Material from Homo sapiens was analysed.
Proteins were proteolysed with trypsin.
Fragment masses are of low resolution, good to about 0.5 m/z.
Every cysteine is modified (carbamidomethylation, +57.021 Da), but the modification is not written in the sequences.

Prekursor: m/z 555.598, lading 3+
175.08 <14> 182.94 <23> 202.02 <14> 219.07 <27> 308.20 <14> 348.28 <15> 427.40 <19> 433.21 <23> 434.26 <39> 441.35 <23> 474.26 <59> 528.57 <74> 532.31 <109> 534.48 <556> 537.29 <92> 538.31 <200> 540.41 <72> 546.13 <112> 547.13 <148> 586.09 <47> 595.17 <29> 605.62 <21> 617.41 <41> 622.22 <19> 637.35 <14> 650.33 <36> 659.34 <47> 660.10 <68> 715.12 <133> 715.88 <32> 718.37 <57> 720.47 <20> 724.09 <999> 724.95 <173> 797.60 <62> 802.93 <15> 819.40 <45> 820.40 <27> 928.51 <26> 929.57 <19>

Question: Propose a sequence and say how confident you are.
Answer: AM(+15.99)EEQLKSDEELAR (99%)

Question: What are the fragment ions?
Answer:
  617.41 y5
  819.40 y7
  474.26 y8^2+
  595.17 y10^2+
  659.34 y11^2+
  724.09 y12^2+
  797.60 y13^2+
  532.31 y13^3+
  219.07 b2
  718.37 b6
  650.33 y11-H2O^2+
  715.12 y12-H2O^2+
  820.40 y7 13C